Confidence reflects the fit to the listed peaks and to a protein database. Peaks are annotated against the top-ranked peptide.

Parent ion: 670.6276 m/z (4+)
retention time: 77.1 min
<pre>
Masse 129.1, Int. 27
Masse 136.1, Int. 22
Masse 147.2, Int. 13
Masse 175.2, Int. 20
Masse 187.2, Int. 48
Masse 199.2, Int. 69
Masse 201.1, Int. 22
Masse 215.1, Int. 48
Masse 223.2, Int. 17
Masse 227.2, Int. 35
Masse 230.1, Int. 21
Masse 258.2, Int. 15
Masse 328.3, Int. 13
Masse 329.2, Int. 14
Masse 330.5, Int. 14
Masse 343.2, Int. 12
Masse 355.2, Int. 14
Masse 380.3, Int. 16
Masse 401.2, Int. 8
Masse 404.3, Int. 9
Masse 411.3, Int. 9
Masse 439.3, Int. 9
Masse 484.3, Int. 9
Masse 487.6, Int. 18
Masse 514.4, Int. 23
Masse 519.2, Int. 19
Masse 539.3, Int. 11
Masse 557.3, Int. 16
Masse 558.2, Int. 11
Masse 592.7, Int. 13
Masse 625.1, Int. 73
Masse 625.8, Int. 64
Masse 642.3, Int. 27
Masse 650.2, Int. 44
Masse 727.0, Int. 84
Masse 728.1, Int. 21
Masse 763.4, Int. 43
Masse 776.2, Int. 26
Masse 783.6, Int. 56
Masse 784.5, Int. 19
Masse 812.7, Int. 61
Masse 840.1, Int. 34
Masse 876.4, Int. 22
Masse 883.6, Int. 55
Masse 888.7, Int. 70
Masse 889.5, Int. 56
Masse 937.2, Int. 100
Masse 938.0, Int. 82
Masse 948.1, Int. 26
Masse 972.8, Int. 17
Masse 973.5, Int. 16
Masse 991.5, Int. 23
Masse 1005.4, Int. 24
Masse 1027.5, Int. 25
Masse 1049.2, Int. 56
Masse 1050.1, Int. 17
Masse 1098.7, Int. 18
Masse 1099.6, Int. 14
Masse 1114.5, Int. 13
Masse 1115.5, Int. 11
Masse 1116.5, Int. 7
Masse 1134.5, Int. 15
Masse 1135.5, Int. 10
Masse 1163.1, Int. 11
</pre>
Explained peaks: y13++ 727.0, a2 199.2, y14++ 783.6, y19++ 1049.2, y16++ 883.6, b14++ 763.4, b2 227.2, y15++ 840.1, y1-H2O 129.1, y5 642.3, y17++ 948.1, y9 1027.5, y18++ 991.5, y9++ 514.4, y20++ 1098.7, y2-H2O 258.2, b3 355.2, b10 1114.5, y1 147.2, y21++ 1163.1, b10 isotope 1115.5, b4 484.3
Peptide candidates:
- LLQEVDSESLLIALKGAEQPLREK (confident, 99%)
Formula: C118H203N31O39 | Precursor error: -1.5 ppm | Backbone bonds with an ion: 14 of 23 | Measured neutral mass: 2678.481 Da | Stretches of unproven order: I12-L14, G16-Q19, P20-E23

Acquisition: Proteolysis: trypsin. How were the spectra acquired? On Orbitrap Fusion, using HCD. The fragment scans are low resolution (about ±0.5 m/z).